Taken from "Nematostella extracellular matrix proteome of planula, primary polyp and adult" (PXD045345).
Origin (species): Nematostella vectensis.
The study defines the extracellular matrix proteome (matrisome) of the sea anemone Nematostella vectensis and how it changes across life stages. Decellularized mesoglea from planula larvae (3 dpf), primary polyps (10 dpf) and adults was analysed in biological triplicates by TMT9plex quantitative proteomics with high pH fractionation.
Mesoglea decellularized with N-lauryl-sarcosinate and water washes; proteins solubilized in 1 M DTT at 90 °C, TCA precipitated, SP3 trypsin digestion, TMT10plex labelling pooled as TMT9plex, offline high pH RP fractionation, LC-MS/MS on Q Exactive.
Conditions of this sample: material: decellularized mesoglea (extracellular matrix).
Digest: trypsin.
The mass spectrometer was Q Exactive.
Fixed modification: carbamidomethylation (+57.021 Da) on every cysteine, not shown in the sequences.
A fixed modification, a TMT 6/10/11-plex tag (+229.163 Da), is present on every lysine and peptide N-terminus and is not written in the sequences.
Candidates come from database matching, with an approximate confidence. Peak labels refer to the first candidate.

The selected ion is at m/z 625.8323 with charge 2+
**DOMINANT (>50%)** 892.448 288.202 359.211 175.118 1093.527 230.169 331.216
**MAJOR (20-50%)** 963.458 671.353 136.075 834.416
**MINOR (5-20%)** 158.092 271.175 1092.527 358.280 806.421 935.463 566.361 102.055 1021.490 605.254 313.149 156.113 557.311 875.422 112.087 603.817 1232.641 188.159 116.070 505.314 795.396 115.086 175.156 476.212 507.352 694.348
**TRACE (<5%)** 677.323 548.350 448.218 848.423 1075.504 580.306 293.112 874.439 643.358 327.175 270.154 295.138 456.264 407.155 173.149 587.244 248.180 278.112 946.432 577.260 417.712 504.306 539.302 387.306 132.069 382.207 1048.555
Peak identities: y(1) +R at 175.118 | y(2) +L at 288.202 | y(4) +YE at 580.306 | y(5) +N at 694.348 | y(6) +T at 795.396 | y(7) +P at 892.448 | b(1) +E at 359.211 | b(2) +P at 456.264 | b(3) +T at 557.311 | b(4) +N at 671.353 | b(5) +Y at 834.416 | b(6) +E at 963.458 | y(1)-NH3 at 158.092 | y(2)-NH3 at 271.175 | y(5)-NH3 at 677.323 | y(7)-H2O at 874.439 | y(7)-NH3 at 875.422 | b(3)-H2O at 539.302 | b(6)-NH3 at 946.432 | a(1) at 331.216 | a(4) at 643.358 | a(5) at 806.421 | a(6) at 935.463 | int(NY) at 278.112 | int(YE) at 293.112 | int(PTN-H2O) at 295.138 | int(PTN) at 313.149 | int(NYE) at 407.155 | int(PTNY) at 476.212 | int(PTNYE) at 605.254 | imm E at 102.055 | imm R-NH3 at 112.087 | imm Y at 136.075 | whole tag at 230.169
Best hit: EPTNYELR
Conf.: 99%
Modified residues: only the fixed ones | Chemical formula: C52[13C]4H88N13[15N]O18 | Calculated mass: 1249.6506 Da | Precursor mass error: -0.4 ppm | Matched intensity: 78% | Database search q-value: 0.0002 | Protein match: C2 domain-containing protein (NEMVEDRAFT_v1g98802, A7RZG6)